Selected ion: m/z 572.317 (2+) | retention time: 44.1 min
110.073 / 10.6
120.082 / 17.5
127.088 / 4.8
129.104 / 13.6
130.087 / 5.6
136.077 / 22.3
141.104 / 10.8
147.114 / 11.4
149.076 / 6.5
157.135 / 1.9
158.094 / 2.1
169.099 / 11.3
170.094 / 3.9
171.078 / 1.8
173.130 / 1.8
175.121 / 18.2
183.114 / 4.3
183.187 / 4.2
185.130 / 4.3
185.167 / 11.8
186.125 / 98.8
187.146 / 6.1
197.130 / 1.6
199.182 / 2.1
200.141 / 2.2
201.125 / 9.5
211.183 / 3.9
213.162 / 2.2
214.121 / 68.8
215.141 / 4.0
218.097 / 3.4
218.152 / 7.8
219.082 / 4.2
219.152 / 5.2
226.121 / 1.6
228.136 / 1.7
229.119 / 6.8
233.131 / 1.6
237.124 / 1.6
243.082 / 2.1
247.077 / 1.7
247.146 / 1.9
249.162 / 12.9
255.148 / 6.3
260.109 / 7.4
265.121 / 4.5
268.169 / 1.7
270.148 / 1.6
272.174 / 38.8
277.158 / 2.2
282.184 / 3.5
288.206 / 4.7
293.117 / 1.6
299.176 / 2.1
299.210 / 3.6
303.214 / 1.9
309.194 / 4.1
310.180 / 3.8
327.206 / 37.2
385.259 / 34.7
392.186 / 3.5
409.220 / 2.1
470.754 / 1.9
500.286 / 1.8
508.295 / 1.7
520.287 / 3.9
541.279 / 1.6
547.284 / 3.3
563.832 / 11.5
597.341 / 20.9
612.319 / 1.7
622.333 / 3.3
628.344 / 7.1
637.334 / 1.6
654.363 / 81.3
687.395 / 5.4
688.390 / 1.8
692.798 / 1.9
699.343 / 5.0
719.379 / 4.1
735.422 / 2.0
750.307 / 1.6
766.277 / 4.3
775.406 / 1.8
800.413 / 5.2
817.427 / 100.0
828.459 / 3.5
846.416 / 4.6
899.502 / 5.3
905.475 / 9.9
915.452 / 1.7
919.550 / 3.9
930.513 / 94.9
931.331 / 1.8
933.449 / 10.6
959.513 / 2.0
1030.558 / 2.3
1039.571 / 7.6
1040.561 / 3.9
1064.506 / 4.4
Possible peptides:
1. NVLYGPDLPR: 0.99
Modified residues: none
Order not shown by the fragments: N1-V2
Annotated peaks:
817.427  y7
186.125  a2
930.513  y8
654.363  y6
214.121  b2
272.174  y2
327.206  b3
385.259  y3
136.077  immonium Y
597.341  y5
175.121  y1
249.162  internal-LY-CO
185.167  internal-VL-CO
201.125  internal-DL-CO
229.119  internal-DL
255.148  y2-NH3
309.194  b3-H2O
310.180  b3-NH3
299.210  a3
213.162  internal-VL
277.158  internal-LY
158.094  y1-NH3
409.220  y7++
299.176  y5++
500.286  y4
637.334  y6-NH3

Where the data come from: Sample from Homo sapiens. Fragmentation mode: HCD.